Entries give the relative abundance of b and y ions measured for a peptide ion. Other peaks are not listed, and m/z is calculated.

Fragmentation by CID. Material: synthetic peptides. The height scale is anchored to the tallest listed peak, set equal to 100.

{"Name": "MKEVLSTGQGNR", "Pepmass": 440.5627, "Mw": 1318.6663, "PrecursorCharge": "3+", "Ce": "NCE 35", "peak_mz": [130.575, 173.595, 175.119, 195.096, 237.625, 260.143, 266.135, 289.162, 301.173, 316.659, 344.689, 346.183, 360.175, 389.185, 395.212, 416.717, 423.723, 466.251, 474.242, 487.752, 488.254, 516.263, 531.263, 573.285, 594.820, 601.338, 632.311, 688.370, 719.343, 789.417, 832.427, 846.439, 931.496], "relInt": [1, 1, 7, 1, 10, 6, 26, 12, 17, 59, 16, 99, 100, 4, 23, 45, 29, 8, 79, 73, 73, 7, 90, 6, 25, 83, 23, 34, 10, 18, 1, 6, 1], "ann": ["b(2) 2+", "y(3) 2+", "y(1)", "b(3) 2+", "y(4) 2+", "b(2)", "y(5) 2+", "y(2)", "b(5) 2+", "y(6) 2+", "b(6) 2+", "y(3)", "y(7) 2+", "b(3)", "b(7) 2+", "y(8) 2+", "b(8) 2+", "y(9) 2+", "y(4)", "b(9) 2+", "b(4)", "b(10) 2+", "y(5)", "b(11) 2+", "y(11) 2+", "b(5)", "y(6)", "b(6)", "y(7)", "b(7)", "y(8)", "b(8)", "y(9)"]}

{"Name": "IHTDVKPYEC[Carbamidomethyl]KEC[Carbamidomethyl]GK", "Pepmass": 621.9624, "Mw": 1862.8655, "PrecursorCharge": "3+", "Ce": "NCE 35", "peak_mz": [204.134, 234.116, 247.107, 251.150, 283.650, 311.155, 352.198, 364.165, 391.170, 396.224, 455.691, 467.225, 493.208, 537.223, 542.277, 566.293, 585.750, 621.302, 622.292, 649.797, 686.340, 694.388, 699.331, 750.861, 756.845, 781.333, 791.441, 807.369, 830.877, 859.387, 875.898, 910.376, 954.504, 1073.439, 1083.547, 1170.492, 1243.578, 1298.587, 1371.673, 1397.655, 1500.715], "relInt": [1, 6, 1, 25, 1, 1, 2, 5, 4, 1, 1, 3, 5, 2, 2, 3, 15, 1, 1, 5, 1, 1, 30, 3, 16, 5, 1, 100, 1, 7, 2, 2, 1, 1, 1, 7, 1, 1, 1, 1, 1], "ann": ["y(2)", "b(4) 2+", "y(4) 2+", "b(2)", "b(5) 2+", "y(5) 2+", "b(3)", "y(3)", "y(6) 2+", "b(7) 2+", "y(7) 2+", "b(4)", "y(4)", "y(8) 2+", "b(9) 2+", "b(5)", "y(9) 2+", "y(5)", "b(10) 2+", "y(10) 2+", "b(11) 2+", "b(6)", "y(11) 2+", "b(12) 2+", "y(12) 2+", "y(6)", "b(7)", "y(13) 2+", "b(13) 2+", "b(14) 2+", "y(14) 2+", "y(7)", "b(8)", "y(8)", "b(9)", "y(9)", "b(10)", "y(10)", "b(11)", "y(11)", "b(12)"]}

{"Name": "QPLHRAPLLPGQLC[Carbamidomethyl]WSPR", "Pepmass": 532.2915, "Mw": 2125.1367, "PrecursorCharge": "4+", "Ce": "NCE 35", "peak_mz": [175.119, 180.106, 226.119, 235.138, 272.172, 273.145, 305.184, 339.203, 342.878, 352.204, 353.160, 359.204, 375.229, 394.237, 409.703, 436.923, 457.272, 473.732, 474.617, 502.243, 545.283, 550.769, 550.968, 562.340, 589.987, 590.851, 596.654, 607.311, 632.363, 634.349, 651.349, 654.880, 666.700, 703.400, 705.314, 711.422, 712.379, 791.438, 800.453, 818.398, 884.477, 894.478, 913.537, 946.456, 976.520, 1003.478, 1026.621, 1100.531], "relInt": [4, 1, 2, 2, 9, 13, 1, 1, 2, 2, 29, 35, 4, 4, 42, 30, 3, 3, 97, 4, 93, 4, 4, 3, 18, 22, 2, 4, 3, 4, 4, 100, 5, 23, 85, 57, 16, 23, 1, 14, 1, 1, 1, 1, 1, 1, 1, 1], "ann": ["y(1)", "y(3) 2+", "b(2)", "b(6) 3+", "y(2)", "y(4) 2+", "b(8) 3+", "b(3)", "b(9) 3+", "b(6) 2+", "y(5) 2+", "y(3)", "b(10) 3+", "b(11) 3+", "y(6) 2+", "b(12) 3+", "b(8) 2+", "y(7) 2+", "b(13) 3+", "y(8) 2+", "y(4)", "y(9) 2+", "y(14) 3+", "b(10) 2+", "b(15) 3+", "b(11) 2+", "y(15) 3+", "y(10) 2+", "b(5)", "y(16) 3+", "b(17) 3+", "b(12) 2+", "y(17) 3+", "b(6)", "y(5)", "b(13) 2+", "y(12) 2+", "b(14) 2+", "b(7)", "y(6)", "b(15) 2+", "y(15) 2+", "b(8)", "y(7)", "b(17) 2+", "y(8)", "b(9)", "y(9)"]}

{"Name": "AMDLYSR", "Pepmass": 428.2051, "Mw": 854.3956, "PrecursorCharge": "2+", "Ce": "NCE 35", "peak_mz": [175.119, 203.085, 262.151, 318.112, 327.166, 392.687, 425.214, 431.196, 538.298, 594.259, 653.325, 681.291, 784.366], "relInt": [26, 24, 8, 21, 2, 6, 1, 1, 14, 5, 100, 2, 1], "ann": ["y(1)", "b(2)", "y(2)", "b(3)", "y(5) 2+", "y(6) 2+", "y(3)", "b(4)", "y(4)", "b(5)", "y(5)", "b(6)", "y(6)"]}

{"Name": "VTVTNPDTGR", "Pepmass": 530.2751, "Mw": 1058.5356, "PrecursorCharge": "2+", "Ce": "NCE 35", "peak_mz": [175.119, 201.123, 232.140, 273.138, 300.192, 330.159, 333.188, 380.683, 401.239, 430.217, 448.215, 480.741, 515.282, 545.268, 612.335, 659.311, 727.362, 760.358, 828.410, 859.427, 885.431, 960.474], "relInt": [1, 13, 3, 1, 3, 2, 9, 2, 13, 29, 2, 18, 31, 100, 1, 36, 3, 55, 1, 45, 1, 2], "ann": ["y(1)", "b(2)", "y(2)", "y(5) 2+", "b(3)", "y(6) 2+", "y(3)", "y(7) 2+", "b(4)", "y(8) 2+", "y(4)", "y(9) 2+", "b(5)", "y(5)", "b(6)", "y(6)", "b(7)", "y(7)", "b(8)", "y(8)", "b(9)", "y(9)"]}

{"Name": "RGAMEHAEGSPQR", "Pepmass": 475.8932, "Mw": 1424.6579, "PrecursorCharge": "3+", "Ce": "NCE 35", "peak_mz": [175.119, 244.135, 273.129, 285.167, 337.167, 341.658, 372.685, 377.177, 400.230, 416.207, 441.698, 470.209, 487.262, 505.736, 513.725, 544.284, 545.250, 571.256, 606.775, 626.280, 635.286, 673.326, 682.309, 744.363, 881.422, 882.389, 1010.465, 1026.442], "relInt": [2, 1, 1, 1, 1, 100, 1, 36, 10, 4, 34, 64, 7, 1, 6, 36, 40, 3, 3, 5, 4, 38, 12, 31, 1, 1, 1, 1], "ann": ["y(1)", "y(4) 2+", "b(5) 2+", "b(3)", "y(6) 2+", "b(6) 2+", "y(7) 2+", "b(7) 2+", "y(3)", "b(4)", "b(8) 2+", "b(9) 2+", "y(4)", "y(9) 2+", "b(10) 2+", "y(5)", "b(5)", "y(10) 2+", "y(11) 2+", "b(12) 2+", "y(12) 2+", "y(6)", "b(6)", "y(7)", "y(8)", "b(8)", "y(9)", "b(10)"]}

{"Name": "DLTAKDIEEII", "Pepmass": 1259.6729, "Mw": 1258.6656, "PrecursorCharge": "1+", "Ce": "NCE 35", "peak_mz": [374.229, 401.203, 503.271, 529.298, 616.355, 644.325, 731.382, 757.409, 859.477, 886.452, 930.514, 1015.494, 1031.562, 1128.578, 1144.646], "relInt": [1, 1, 1, 6, 1, 10, 1, 17, 5, 16, 3, 24, 4, 100, 9], "ann": ["y(3)", "b(4)", "y(4)", "b(5)", "y(5)", "b(6)", "y(6)", "b(7)", "y(7)", "b(8)", "y(8)", "b(9)", "y(9)", "b(10)", "y(10)"]}

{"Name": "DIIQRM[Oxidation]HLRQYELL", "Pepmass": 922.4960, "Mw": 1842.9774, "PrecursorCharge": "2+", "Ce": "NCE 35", "peak_mz": [342.202, 374.229, 470.261, 512.274, 536.301, 537.292, 590.324, 626.362, 654.354, 665.350, 735.885, 751.898, 773.397, 800.407, 808.440, 821.452, 856.949, 864.983, 910.456, 934.536, 1023.540, 1071.595, 1179.641, 1218.630, 1307.700, 1374.731, 1470.763, 1599.806, 1615.874], "relInt": [2, 1, 1, 1, 1, 4, 7, 13, 4, 3, 4, 8, 23, 28, 12, 9, 47, 100, 6, 5, 6, 12, 2, 5, 1, 1, 1, 1, 1], "ann": ["b(3)", "y(3)", "b(4)", "b(8) 2+", "y(8) 2+", "y(4)", "b(9) 2+", "b(5)", "b(10) 2+", "y(5)", "b(11) 2+", "y(11) 2+", "b(6)", "b(12) 2+", "y(12) 2+", "y(6)", "b(13) 2+", "y(13) 2+", "b(7)", "y(7)", "b(8)", "y(8)", "b(9)", "y(9)", "b(10)", "y(10)", "b(11)", "b(12)", "y(12)"]}

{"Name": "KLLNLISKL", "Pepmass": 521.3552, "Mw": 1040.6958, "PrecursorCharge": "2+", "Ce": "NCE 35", "peak_mz": [235.160, 242.186, 260.197, 344.224, 347.229, 348.244, 355.270, 391.760, 400.766, 455.808, 457.308, 460.313, 469.313, 573.397, 582.397, 687.440, 695.481, 782.513, 800.524, 910.608, 913.608], "relInt": [1, 6, 11, 1, 19, 3, 8, 3, 1, 100, 2, 12, 4, 6, 12, 13, 50, 42, 36, 25, 30], "ann": ["b(4) 2+", "b(2)", "y(2)", "y(6) 2+", "y(3)", "b(6) 2+", "b(3)", "b(7) 2+", "y(7) 2+", "b(8) 2+", "y(8) 2+", "y(4)", "b(4)", "y(5)", "b(5)", "y(6)", "b(6)", "b(7)", "y(7)", "b(8)", "y(8)"]}

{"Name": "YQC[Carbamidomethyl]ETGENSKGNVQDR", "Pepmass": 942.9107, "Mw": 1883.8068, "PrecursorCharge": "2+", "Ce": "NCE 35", "peak_mz": [290.146, 292.129, 418.204, 452.160, 452.236, 509.257, 517.273, 573.779, 581.202, 602.289, 627.756, 631.316, 652.813, 682.250, 684.778, 688.337, 717.334, 739.272, 797.350, 798.341, 816.432, 855.855, 861.379, 868.314, 903.464, 982.357, 1017.507, 1069.389, 1146.550, 1197.484, 1203.571, 1254.505, 1304.619, 1368.548, 1433.661, 1467.617, 1593.692, 1595.675, 1710.702, 1721.751], "relInt": [5, 7, 15, 8, 8, 2, 11, 1, 5, 2, 1, 14, 9, 5, 1, 100, 4, 3, 92, 7, 21, 1, 4, 15, 35, 4, 43, 9, 10, 14, 48, 6, 41, 8, 15, 9, 17, 5, 29, 1], "ann": ["y(2)", "b(2)", "y(3)", "b(3)", "y(8) 2+", "y(9) 2+", "y(4)", "y(10) 2+", "b(4)", "y(11) 2+", "b(11) 2+", "y(5)", "y(12) 2+", "b(5)", "b(12) 2+", "y(6)", "y(13) 2+", "b(6)", "y(14) 2+", "b(14) 2+", "y(7)", "b(15) 2+", "y(15) 2+", "b(7)", "y(8)", "b(8)", "y(9)", "b(9)", "y(10)", "b(10)", "y(11)", "b(11)", "y(12)", "b(12)", "y(13)", "b(13)", "y(14)", "b(14)", "b(15)", "y(15)"]}

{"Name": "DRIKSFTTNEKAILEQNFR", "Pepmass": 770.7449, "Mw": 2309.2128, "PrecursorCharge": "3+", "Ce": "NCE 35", "peak_mz": [257.161, 272.135, 322.187, 347.169, 374.211, 385.219, 403.711, 436.230, 460.253, 475.259, 513.314, 532.280, 564.289, 596.801, 600.346, 624.341, 660.849, 681.362, 693.331, 696.367, 747.415, 752.910, 782.410, 806.416, 809.452, 848.462, 873.973, 899.460, 919.500, 938.002, 949.510, 963.508, 990.537, 995.024, 1020.050, 1063.553, 1068.558, 1118.632, 1192.596, 1247.674, 1320.691, 1361.717, 1391.728, 1462.765, 1504.812, 1563.812, 1617.896], "relInt": [1, 5, 4, 1, 1, 4, 1, 6, 1, 1, 10, 5, 32, 12, 4, 6, 28, 11, 57, 60, 13, 37, 5, 86, 46, 8, 12, 7, 80, 7, 9, 4, 100, 4, 6, 10, 13, 14, 15, 3, 2, 1, 1, 1, 1, 1, 1], "ann": ["b(4) 2+", "b(2)", "y(2)", "y(5) 2+", "b(6) 2+", "b(3)", "y(6) 2+", "y(3)", "y(7) 2+", "b(8) 2+", "b(4)", "b(9) 2+", "y(4)", "b(10) 2+", "b(5)", "y(10) 2+", "b(11) 2+", "y(11) 2+", "y(5)", "b(12) 2+", "b(6)", "b(13) 2+", "y(13) 2+", "y(6)", "b(14) 2+", "b(7)", "b(15) 2+", "y(15) 2+", "y(7)", "b(16) 2+", "b(8)", "y(16) 2+", "y(8)", "b(17) 2+", "y(17) 2+", "b(9)", "b(18) 2+", "y(9)", "b(10)", "y(10)", "b(11)", "y(11)", "b(12)", "y(12)", "b(13)", "y(13)", "b(14)"]}

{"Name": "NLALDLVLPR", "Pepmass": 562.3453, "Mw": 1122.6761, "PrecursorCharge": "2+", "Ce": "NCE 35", "peak_mz": [175.119, 228.134, 272.172, 299.171, 299.208, 385.256, 412.255, 413.263, 448.782, 484.324, 505.324, 527.282, 597.408, 640.366, 712.435, 739.435, 825.519, 852.519, 896.556, 949.572, 1009.640], "relInt": [5, 29, 93, 38, 38, 100, 24, 4, 1, 40, 4, 14, 19, 25, 57, 70, 58, 76, 68, 1, 1], "ann": ["y(1)", "b(2)", "y(2)", "b(3)", "y(5) 2+", "y(3)", "b(4)", "y(7) 2+", "y(8) 2+", "y(4)", "y(9) 2+", "b(5)", "y(5)", "b(6)", "y(6)", "b(7)", "y(7)", "b(8)", "y(8)", "b(9)", "y(9)"]}

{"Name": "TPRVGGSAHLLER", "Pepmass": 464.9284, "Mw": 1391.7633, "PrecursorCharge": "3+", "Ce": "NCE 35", "peak_mz": [175.119, 178.108, 199.108, 209.126, 256.153, 304.162, 334.198, 355.209, 363.698, 369.716, 413.233, 417.246, 432.228, 441.743, 454.277, 470.254, 488.770, 511.299, 519.788, 530.330, 545.312, 568.320, 597.839, 609.833, 646.365, 655.352, 667.389, 726.389, 738.426, 825.458, 863.448, 882.479, 939.501, 976.532, 1038.569], "relInt": [15, 1, 1, 2, 1, 7, 41, 3, 2, 10, 4, 67, 95, 4, 3, 2, 33, 1, 4, 100, 14, 2, 5, 17, 7, 8, 15, 53, 2, 1, 2, 1, 1, 1, 1], "ann": ["y(1)", "b(3) 2+", "b(2)", "y(3) 2+", "b(5) 2+", "y(2)", "y(5) 2+", "b(3)", "b(8) 2+", "y(6) 2+", "y(7) 2+", "y(3)", "b(9) 2+", "y(8) 2+", "b(4)", "y(9) 2+", "b(10) 2+", "b(5)", "y(10) 2+", "y(4)", "b(11) 2+", "b(6)", "y(11) 2+", "b(12) 2+", "y(12) 2+", "b(7)", "y(5)", "b(8)", "y(6)", "y(7)", "b(9)", "y(8)", "y(9)", "b(10)", "y(10)"]}

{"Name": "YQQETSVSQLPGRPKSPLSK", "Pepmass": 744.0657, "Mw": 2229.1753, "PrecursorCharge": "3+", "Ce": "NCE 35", "peak_mz": [234.145, 266.160, 292.129, 330.208, 347.229, 378.734, 420.188, 444.282, 485.296, 531.314, 533.822, 549.230, 590.364, 650.278, 654.393, 659.409, 697.909, 737.868, 747.444, 756.461, 786.394, 790.960, 836.378, 841.483, 850.442, 893.958, 906.005, 912.562, 923.411, 942.484, 969.584, 970.034, 999.026, 1042.542, 1051.469, 1066.637, 1164.553, 1179.721, 1261.606, 1307.779, 1318.627, 1394.811, 1474.729, 1493.880], "relInt": [1, 1, 8, 1, 1, 1, 2, 1, 1, 2, 7, 3, 4, 8, 5, 4, 11, 1, 1, 3, 1, 23, 1, 32, 1, 1, 34, 1, 1, 5, 2, 100, 1, 2, 2, 3, 2, 1, 1, 1, 1, 1, 1, 1], "ann": ["y(2)", "y(5) 2+", "b(2)", "y(6) 2+", "y(3)", "y(7) 2+", "b(3)", "y(4)", "y(9) 2+", "y(5)", "y(10) 2+", "b(4)", "y(11) 2+", "b(5)", "y(12) 2+", "y(6)", "y(13) 2+", "b(13) 2+", "y(14) 2+", "y(7)", "b(14) 2+", "y(15) 2+", "b(7)", "y(16) 2+", "b(15) 2+", "b(16) 2+", "y(17) 2+", "y(8)", "b(8)", "b(17) 2+", "y(9)", "y(18) 2+", "b(18) 2+", "b(19) 2+", "b(9)", "y(10)", "b(10)", "y(11)", "b(11)", "y(12)", "b(12)", "y(13)", "b(13)", "y(14)"]}